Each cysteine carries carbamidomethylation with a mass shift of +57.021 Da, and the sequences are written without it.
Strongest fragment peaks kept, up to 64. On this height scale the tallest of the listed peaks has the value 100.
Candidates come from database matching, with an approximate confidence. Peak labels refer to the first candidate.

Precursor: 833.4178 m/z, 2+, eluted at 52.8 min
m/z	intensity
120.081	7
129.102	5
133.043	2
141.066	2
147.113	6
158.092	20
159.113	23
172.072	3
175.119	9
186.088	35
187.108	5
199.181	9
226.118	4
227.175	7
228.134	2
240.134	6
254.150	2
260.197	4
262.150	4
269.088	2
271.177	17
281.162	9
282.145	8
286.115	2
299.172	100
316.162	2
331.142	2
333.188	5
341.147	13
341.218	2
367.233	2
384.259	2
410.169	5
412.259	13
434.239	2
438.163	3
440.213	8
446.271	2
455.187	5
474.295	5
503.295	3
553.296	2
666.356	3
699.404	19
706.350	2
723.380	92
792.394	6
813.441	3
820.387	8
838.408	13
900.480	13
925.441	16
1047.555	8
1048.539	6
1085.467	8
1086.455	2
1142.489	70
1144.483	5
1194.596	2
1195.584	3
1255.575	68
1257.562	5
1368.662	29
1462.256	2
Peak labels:
m/z 147.113: y1+
m/z 260.197: y2+
m/z 474.295: y4+
m/z 699.404: y6+
m/z 813.441: y7+
m/z 900.480: y8+
m/z 1047.555: y9+
m/z 187.108: b2+
m/z 129.102: y1-H2O+
m/z 226.118: b3-H2O+
m/z 341.147: b4-NH3+
m/z 455.187: b5-NH3+
m/z 159.113: a2+
m/z 120.081: Imm-F
Best candidate: SVGNNFFSNPQDVLK
Match confidence: confident
Molecular formula: C74H112N20O24; Monoisotopic mass: 1664.8158 Da; Intensity explained: 16%; Bond coverage: 8 of 14; Stretches of unproven order: S1-V2, G3-F6, P10-Q11, D12-V13

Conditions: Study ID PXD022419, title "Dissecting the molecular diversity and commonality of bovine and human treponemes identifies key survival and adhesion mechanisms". Sample conditions: organism: Treponema pedis; material: cell pellet. The proteins had been digested by trypsin. Spectra from Q Exactive.